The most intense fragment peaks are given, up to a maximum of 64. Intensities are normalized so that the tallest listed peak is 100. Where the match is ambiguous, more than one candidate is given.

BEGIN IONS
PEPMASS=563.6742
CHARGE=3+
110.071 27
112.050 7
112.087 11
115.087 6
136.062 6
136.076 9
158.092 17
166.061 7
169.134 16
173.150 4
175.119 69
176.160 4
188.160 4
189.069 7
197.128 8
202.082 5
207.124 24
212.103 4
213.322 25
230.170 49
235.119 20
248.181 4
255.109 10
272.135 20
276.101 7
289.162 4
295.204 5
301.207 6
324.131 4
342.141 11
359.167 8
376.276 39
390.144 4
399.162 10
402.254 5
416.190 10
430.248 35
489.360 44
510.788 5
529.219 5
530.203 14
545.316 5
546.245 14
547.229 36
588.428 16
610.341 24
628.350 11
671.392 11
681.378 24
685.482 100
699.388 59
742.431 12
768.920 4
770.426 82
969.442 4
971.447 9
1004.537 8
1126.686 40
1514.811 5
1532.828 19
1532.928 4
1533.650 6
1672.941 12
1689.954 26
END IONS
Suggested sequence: [TMT6plex]-AEPTAAPHPVLK[TMT6plex] 99%
Elemental formula: C72[13C]8H131N17[15N]2O20
Bonds covered: 9 of 11
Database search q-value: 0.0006
Protein: Transcriptional repressor p66-alpha (GATAD2A, Q86YP4)
Taxon: Homo sapiens
Residues the ladder does not order: P3-T4, P7-H8
Peak labels: 110.071 [imm(H)], 169.134 [int PV-28], 197.128 [int PV], 207.124 [int PH-28], 230.170 [intact tag], 235.119 [int PH], 301.207 [b1], 376.276 [y1], 402.254 [a2], 430.248 [b2], 489.360 [y2], 588.428 [y3], 610.341 [b4-18], 628.350 [b4], 671.392 [a5], 681.378 [b5-18], 685.482 [y4], 699.388 [b5], 742.431 [a6], 770.426 [b6], 1004.537 [b8]

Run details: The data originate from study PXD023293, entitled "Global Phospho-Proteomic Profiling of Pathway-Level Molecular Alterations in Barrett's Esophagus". Organism: Homo sapiens. Peptides were generated by digestion with trypsin. These spectra were measured on Q Exactive HF-X. Multiply charged fragments may be listed at their singly charged m/z, since the data were charge-deconvoluted.